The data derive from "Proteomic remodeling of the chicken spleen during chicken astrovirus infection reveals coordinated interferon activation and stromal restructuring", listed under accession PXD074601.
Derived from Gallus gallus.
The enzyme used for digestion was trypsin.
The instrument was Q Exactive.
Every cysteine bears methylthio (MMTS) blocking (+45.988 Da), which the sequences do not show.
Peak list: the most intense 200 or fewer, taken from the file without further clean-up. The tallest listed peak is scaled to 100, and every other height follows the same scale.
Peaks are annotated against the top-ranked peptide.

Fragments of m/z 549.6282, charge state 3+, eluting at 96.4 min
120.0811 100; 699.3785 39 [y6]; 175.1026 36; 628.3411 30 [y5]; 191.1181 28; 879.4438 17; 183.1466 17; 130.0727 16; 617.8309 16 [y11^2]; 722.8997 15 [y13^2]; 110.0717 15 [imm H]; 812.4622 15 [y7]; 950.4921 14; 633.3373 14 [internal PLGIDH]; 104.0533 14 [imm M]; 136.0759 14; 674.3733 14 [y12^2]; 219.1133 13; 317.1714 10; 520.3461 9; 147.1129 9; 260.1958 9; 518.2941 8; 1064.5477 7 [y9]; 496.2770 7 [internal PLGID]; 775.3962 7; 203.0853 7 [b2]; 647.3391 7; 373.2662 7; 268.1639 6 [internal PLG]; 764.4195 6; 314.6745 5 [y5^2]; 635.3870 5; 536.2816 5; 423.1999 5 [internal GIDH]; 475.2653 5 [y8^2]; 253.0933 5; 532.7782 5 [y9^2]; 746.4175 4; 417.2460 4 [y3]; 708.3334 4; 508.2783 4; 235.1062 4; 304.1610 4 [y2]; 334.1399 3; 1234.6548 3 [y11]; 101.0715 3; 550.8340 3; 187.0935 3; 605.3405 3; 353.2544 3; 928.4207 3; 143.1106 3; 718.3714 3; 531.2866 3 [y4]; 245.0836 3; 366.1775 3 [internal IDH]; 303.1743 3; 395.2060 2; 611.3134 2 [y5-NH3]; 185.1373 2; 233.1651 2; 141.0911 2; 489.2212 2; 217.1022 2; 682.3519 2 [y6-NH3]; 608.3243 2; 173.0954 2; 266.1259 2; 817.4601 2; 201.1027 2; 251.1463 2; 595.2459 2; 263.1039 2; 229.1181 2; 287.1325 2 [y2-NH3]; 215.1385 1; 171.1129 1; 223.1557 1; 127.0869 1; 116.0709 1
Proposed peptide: MAPLGIDHIAPNIER
Probability: 99%
PTMs: none; Mass error: +1.1 ppm; Explained intensity: 36%; Cleavages seen: 11 of 14; From protein: Heterogeneous nuclear ribonucleoprotein M (HNRNPM, A0A8V1AIA0); Location: 506-520; Species: Gallus gallus; Measured neutral mass: 1645.863 Da; Residues the ladder does not order: M1-A2, G5-I6, E14-R15
Probable second peptide in the scan: IAGHAEEYGAETLER (3+, m/z 549.27): 518.2941 [y4], 647.3391 [y5], 708.3334 [b7], 718.3714 [y6], 775.3962 [y7], 928.4207 [b9]